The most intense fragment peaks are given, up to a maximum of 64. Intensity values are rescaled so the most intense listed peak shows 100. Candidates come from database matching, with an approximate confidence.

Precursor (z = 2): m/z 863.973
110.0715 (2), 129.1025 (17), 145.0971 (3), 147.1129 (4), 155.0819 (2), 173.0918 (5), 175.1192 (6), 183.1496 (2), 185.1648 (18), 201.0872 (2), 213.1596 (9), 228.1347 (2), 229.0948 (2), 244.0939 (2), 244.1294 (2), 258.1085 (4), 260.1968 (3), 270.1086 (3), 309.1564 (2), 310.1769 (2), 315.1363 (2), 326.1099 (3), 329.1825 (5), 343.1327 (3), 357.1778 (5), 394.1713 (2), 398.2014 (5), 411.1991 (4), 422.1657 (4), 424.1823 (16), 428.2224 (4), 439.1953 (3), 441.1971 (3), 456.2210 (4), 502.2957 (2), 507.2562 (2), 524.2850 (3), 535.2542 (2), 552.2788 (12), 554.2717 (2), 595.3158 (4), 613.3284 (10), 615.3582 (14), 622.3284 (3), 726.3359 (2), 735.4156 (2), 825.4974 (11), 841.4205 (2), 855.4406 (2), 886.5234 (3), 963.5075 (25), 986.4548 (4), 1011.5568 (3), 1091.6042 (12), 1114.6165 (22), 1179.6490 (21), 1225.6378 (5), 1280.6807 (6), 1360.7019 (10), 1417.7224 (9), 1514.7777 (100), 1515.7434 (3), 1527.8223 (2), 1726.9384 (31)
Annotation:
mz,ion
175.1192,y1 +R
622.3284,y5
735.4156,y6 +I
963.5075,y8 +PM
1091.6042,y9 +K
1360.7019,y12 +PGD
1417.7224,y13 +G
1514.7777,y14 +P
213.1596,b2 +VI
185.1648,a2
1726.9384,p
155.0819,int. PG
228.1347,int. VQ
244.1294,int. DK
270.1086,int. PGD
309.1564,int. PGPG
398.2014,int. PGDK
424.1823,int. PGPGD
552.2788,int. PGPGDK
Peptide call: VIPGPGDKPMIGVQYR (high, 99%)
Mods: none
Elemental formula: C78H127N21O21S
Backbone bonds with an ion: 8 of 15
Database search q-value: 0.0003
From protein: Uncharacterized protein (LOC100827922, I1H6Y3)
Protein positions: 97-112
Protein's organism: Brachypodium distachyon
Observed mass: 1725.931 Da

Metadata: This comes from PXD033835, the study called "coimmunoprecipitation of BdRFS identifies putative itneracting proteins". The sample comes from Brachypodium distachyon. Experimental condition: material: leaf; health: healthy; extract: co-immunoprecipitation eluate, in-gel trypsin digest. Protein cleavage by trypsin. Instrument = Q Exactive HF. The peak lists were processed by MaxQuant, which moves fragments of known charge to their 1+ m/z.